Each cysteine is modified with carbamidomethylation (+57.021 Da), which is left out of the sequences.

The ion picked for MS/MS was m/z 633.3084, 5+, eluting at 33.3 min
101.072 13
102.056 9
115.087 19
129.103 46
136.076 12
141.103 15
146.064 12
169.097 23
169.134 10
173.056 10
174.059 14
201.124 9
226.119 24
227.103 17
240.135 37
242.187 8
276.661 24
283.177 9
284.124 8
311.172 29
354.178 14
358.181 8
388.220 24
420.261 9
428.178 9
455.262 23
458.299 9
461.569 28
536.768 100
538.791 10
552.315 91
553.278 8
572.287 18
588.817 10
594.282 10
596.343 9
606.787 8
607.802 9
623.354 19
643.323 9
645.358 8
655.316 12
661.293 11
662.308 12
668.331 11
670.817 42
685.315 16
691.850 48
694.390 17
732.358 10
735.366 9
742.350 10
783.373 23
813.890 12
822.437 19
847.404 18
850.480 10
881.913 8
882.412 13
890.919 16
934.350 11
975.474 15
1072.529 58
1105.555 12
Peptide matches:
1) (+42.01)-MEEGGRDKAPVQPQQSPAAAPGGTDEKPSGK, probable, 90%
PTMs: acetylation on the N-terminus; Theoretical neutral mass: 3161.5048 Da; Precursor mass error: +0.3 ppm; Share of listed intensity explained: 61%; Bond coverage: 13 of 30; Organism: Homo sapiens; Order not fixed by the main ion series: E2-V11, P13-Q14, G22-D25, E26-K27, P28-K31
Annotation: {"101.072": "imm. Q", "102.056": "imm. E", "129.103": "y(1)-H2O", "141.103": "internal AP-CO", "146.064": "a(1)", "169.097": "internal AP", "174.059": "b(1)", "226.119": "internal QP", "240.135": "internal PAA", "311.172": "internal PAAA", "354.178": "internal QPQ", "358.181": "y(11)+++", "388.220": "y(4)", "428.178": "internal PGGTD", "461.569": "y(15)+++", "536.768": "y(11)++", "572.287": "y(12)++", "594.282": "b(16)+++", "606.787": "b(11)++", "607.802": "y(13)++", "643.323": "y(14)++", "645.358": "y(6)", "662.308": "b(12)-NH3++", "670.817": "b(12)++", "691.850": "y(15)++", "735.366": "y(16)++", "783.373": "b(14)++", "847.404": "b(15)++", "881.913": "b(16)-H2O++", "882.412": "b(16)-NH3++", "890.919": "b(16)++", "975.474": "y(10)", "1072.529": "y(11)"}

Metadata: This sample is of Homo sapiens origin. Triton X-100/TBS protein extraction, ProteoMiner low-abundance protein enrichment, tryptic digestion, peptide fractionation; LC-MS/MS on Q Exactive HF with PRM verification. Recorded for this sample: material: bladder tissue; method: LC-MS/MS, Q Exactive HF. Protein cleavage by trypsin. Fragmentation: HCD.